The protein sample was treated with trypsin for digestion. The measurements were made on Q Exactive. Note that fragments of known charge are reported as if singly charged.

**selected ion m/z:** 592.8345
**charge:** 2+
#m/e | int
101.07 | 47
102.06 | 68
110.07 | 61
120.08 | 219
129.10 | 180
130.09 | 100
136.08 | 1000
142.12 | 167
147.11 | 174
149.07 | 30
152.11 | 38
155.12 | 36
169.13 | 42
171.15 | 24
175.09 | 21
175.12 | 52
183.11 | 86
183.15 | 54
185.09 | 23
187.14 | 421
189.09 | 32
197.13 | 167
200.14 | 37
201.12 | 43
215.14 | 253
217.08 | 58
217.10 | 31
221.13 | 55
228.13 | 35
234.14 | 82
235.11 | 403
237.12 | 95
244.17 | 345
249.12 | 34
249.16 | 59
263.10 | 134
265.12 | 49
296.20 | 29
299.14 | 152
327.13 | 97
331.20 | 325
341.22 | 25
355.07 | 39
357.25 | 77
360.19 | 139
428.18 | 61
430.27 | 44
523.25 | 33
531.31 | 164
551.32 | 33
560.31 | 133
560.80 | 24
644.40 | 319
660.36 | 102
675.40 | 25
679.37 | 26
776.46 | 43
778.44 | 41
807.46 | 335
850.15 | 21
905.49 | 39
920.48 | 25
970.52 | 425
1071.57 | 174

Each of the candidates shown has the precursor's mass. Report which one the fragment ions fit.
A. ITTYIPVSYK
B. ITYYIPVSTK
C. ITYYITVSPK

C, i.e. ITYYITVSPK. b and y ion matches: 4 for A, 7 for B and 10 for C.

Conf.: 99%
Peaks accounted for: 147.11 y1, 244.17 y2, 331.20 y3, 430.27 y4, 531.31 y5, 644.40 y6, 807.46 y7, 970.52 y8, 1071.57 y9, 215.14 b2, 129.10 y1-H2O, 130.09 y1-NH3, 197.13 b2-H2O, 360.19 b3-H2O, 523.25 b4-H2O, 187.14 a2, 183.11 TV-H2O internal, 185.09 SP internal, 201.12 TV internal, 237.12 TY-CO internal, 265.12 TY internal, 299.14 YY-CO internal, 327.13 YY internal, 428.18 TYY internal, 136.08 immonium Y